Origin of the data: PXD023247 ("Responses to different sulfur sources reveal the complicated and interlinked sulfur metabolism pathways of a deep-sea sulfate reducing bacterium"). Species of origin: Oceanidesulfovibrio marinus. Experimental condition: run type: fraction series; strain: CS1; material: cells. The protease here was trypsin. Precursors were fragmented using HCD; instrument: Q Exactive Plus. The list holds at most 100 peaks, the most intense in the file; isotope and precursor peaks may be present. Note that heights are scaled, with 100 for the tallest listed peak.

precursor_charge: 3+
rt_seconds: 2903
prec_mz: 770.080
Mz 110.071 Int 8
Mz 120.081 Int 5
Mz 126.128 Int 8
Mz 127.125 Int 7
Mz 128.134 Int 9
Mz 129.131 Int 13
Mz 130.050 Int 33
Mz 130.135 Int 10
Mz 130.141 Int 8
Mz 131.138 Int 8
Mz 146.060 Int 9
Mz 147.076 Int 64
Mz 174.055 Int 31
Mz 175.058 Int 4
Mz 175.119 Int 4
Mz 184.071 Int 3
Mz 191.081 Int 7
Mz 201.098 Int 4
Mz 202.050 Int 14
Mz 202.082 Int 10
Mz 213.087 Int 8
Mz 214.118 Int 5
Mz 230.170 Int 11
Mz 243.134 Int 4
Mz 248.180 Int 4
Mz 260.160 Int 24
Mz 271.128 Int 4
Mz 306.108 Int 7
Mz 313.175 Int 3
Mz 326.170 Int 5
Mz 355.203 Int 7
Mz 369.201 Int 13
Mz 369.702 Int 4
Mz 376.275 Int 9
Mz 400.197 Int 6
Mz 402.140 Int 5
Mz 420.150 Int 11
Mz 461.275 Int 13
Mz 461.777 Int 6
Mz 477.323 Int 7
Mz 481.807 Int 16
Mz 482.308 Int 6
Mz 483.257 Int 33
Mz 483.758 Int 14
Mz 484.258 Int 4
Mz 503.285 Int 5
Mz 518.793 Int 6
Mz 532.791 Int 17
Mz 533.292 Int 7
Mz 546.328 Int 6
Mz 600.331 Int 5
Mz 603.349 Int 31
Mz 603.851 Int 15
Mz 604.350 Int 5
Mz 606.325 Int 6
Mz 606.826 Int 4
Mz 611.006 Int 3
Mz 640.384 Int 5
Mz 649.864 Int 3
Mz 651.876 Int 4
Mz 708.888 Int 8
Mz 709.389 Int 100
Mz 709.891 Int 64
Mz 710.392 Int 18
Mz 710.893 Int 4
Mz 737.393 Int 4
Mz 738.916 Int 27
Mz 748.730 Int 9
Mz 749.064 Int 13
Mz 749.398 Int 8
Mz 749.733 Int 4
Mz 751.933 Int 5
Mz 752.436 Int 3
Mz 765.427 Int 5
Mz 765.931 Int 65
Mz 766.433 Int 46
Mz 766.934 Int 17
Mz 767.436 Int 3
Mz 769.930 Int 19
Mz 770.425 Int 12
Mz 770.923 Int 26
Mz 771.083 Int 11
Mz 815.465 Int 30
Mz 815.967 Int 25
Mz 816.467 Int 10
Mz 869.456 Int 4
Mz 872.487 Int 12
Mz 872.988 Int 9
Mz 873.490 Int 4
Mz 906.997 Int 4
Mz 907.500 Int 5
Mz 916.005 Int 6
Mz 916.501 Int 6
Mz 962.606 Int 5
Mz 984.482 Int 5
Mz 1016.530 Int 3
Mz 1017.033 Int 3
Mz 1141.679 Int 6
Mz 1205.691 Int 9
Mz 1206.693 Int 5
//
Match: [TMT6plex]-C[Carbamidomethyl]LPHIDVFLDNDYTK[TMT6plex], 90%
Modified residues: a TMT 6/10/11-plex tag on the N-terminus, carbamidomethylation on C1 and a TMT 6/10/11-plex tag on K15; Calculated monoisotopic mass: 2307.1975 Da; Intensity explained: 19%; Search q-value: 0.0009; Protein's organism: Oceanidesulfovibrio marinus; Precursor neutral mass: 2307.218 Da; Peptide ends: one end was not made by the enzyme; Order not fixed by the main ion series: C1-L2, I5-D6, N11-D12
Assigned peaks:
* 376.28 = y1+
* 477.32 = y2+
* 640.38 = y3+
* 869.46 = y5+
* 984.48 = y6+
* 503.29 = b2+
* 600.33 = b3+
* 737.39 = b4+
* 369.20 = b4++
* 483.26 = b6++
* 532.79 = b7++
* 606.33 = b8++
* 110.07 = imm H
* 120.08 = imm F
* 230.17 = tag ion
* 126.13 = tag reporter
* 127.13 = tag reporter
* 128.13 = tag reporter
* 129.13 = tag reporter
* 130.14 = tag reporter
* 130.14 = tag reporter
* 131.14 = tag reporter
* 369.70 = b4++ isotope
* 483.76 = b6++ isotope
* 484.26 = b6++ 2nd isotope
* 533.29 = b7++ isotope
* 606.83 = b8++ isotope